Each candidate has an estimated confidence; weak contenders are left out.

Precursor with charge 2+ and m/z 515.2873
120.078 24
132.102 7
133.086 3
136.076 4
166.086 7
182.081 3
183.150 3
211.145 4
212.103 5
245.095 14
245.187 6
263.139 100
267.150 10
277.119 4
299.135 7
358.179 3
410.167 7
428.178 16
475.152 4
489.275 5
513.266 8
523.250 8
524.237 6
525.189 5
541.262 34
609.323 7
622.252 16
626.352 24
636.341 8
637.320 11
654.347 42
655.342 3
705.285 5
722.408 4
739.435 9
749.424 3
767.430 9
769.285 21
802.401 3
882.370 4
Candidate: PNSELLPFL
Confidence in the match: uncertain
Not ruled out: IPNSELLPF - uncertain
Precursor neutral mass: 1028.560 Da
Peak identities, taking the likeliest candidate: {"132.102": "y1", "212.103": "b2", "299.135": "b3", "410.167": "b4-H2O", "428.178": "b4", "513.266": "a5", "523.250": "b5-H2O", "524.237": "b5-NH3", "541.262": "b5", "626.352": "a6", "636.341": "b6-H2O", "637.320": "b6-NH3", "654.347": "b6"}

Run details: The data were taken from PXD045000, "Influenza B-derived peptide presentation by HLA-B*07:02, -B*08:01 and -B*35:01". Species: Homo sapiens. Recorded for this sample: strain: C1R.B*35:01; material: B-lymphoblastoid cells; genotype: transfected with HLA-B*35:01; treatment: uninfected; extract: HLA class I peptides immunopurified with W6/32 antibody; fraction: pool 4. Protease treatment was omitted before the peptides were measured. The experiment used Q Exactive as its mass spectrometer.